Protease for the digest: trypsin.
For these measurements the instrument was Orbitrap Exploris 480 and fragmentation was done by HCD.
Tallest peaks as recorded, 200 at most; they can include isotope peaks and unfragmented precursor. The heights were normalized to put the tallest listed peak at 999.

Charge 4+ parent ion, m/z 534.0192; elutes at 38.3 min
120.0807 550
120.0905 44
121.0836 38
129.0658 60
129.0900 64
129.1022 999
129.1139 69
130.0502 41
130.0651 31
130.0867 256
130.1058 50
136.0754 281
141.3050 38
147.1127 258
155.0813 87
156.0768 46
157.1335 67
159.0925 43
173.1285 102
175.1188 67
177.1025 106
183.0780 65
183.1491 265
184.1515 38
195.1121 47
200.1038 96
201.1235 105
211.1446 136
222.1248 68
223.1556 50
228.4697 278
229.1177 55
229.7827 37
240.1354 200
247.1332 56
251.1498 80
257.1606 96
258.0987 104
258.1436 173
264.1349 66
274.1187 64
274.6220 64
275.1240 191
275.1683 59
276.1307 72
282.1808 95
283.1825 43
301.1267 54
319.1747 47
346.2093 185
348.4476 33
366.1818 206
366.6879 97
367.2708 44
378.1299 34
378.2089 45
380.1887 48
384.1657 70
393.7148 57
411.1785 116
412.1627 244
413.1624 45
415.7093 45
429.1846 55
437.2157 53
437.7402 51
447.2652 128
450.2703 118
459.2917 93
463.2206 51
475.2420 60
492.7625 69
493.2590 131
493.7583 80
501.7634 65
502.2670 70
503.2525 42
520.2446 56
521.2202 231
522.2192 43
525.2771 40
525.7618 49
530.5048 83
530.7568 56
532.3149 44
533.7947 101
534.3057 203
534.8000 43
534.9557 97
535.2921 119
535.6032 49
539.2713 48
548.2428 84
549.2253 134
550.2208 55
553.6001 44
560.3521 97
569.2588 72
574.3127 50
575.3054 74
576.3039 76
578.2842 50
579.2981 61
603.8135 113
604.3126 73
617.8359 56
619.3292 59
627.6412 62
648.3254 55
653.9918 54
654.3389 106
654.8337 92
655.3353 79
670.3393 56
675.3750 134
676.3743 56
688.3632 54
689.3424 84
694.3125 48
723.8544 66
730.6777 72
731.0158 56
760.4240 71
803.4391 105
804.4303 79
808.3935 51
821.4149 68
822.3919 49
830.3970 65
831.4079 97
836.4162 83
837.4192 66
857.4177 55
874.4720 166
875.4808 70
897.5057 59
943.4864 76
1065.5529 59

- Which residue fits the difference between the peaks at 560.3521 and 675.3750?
  Taking the difference yields 115.0229, in agreement with aspartate (D), residue mass 115.0269.

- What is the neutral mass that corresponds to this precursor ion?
  With 1.00728 as the proton mass, (m/z − 1.00728) × 4 = 2132.048 Da.

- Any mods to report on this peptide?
  No, nothing to report.

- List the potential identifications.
  EKPLENDTGFQAQDISGRK
Probability correct: 0.99

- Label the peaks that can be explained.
  147.1127  y1 +K
447.2652  y4 +SGR
560.3521  y5 +I
675.3750  y6 +D
803.4391  y7 +Q
874.4720  y8 +A
437.7402  y8++
501.7634  y9++ +Q
575.3054  y10++ +F
603.8135  y11++ +G
654.3389  y12++ +T
258.1436  b2 +EK
129.1022  y1-H2O
130.0867  y1-NH3
393.7148  y7-NH3++
492.7625  y9-H2O++
493.2590  y9-NH3++
240.1354  b2-H2O
450.2703  b4-H2O
808.3935  b7-H2O
569.2588  internal-PLEND
120.0807  immonium F
129.1139  immonium R
121.0836  immonium F 13C
493.7583  y9-NH3++ 13C
502.2670  y9++ 13C
604.3126  y11++ 13C
676.3743  y6 13C
875.4808  y8 13C

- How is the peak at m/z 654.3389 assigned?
  That's y12++ at m/z 654.3389, in other words the last 12 residues (TGFQAQDISGRK), charge 2+.

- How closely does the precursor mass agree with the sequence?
  The error is -1.0 ppm, given a calculated m/z of 534.0197.

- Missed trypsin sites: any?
  Count: 1. Location: after R18.